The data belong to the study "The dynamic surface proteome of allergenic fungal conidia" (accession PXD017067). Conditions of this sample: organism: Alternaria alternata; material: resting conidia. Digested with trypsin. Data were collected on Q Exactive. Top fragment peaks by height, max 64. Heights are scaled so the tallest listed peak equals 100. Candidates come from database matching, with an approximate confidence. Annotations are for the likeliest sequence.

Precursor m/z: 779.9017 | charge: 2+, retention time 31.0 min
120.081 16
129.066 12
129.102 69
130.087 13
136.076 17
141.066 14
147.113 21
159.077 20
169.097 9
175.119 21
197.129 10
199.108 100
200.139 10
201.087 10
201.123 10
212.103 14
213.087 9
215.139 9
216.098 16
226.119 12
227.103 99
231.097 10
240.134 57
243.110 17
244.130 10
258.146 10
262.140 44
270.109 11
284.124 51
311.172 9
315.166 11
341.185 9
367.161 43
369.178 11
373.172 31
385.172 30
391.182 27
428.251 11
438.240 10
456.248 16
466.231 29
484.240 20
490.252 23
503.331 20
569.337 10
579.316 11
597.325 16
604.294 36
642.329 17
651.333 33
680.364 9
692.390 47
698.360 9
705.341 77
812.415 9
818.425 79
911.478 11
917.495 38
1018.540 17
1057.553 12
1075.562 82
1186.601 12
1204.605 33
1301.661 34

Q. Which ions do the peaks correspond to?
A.
147.11 y1 +K
262.14 y2 +D
391.18 y3 +E
490.25 y4 +V
604.29 y5 +N
705.34 y6 +T
818.43 y7 +L
917.50 y8 +V
1018.54 y9 +T
1075.56 y10 +G
1204.61 y11 +E
1301.66 y12 +P
651.33 y12^2+
159.08 b2 +AS
258.15 b3 +V
484.24 b5 +PE
129.10 y1-18
130.09 y1-17
244.13 y2-18
373.17 y3-18
1057.55 y10-18
1186.60 y11-18
642.33 y12-18^2+
141.07 b2-18
240.13 b3-18
466.23 b5-18
456.25 a5
197.13 int VP
199.11 int PE-28
201.12 int TV
215.14 int LT
216.10 int TN
227.10 int PE
284.12 int PEG
315.17 int TNV
385.17 int PEGT
428.25 int VLTN
597.33 int PEGTVL

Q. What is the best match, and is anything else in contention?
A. ASVPEGTVLTNVEDK, probability 99%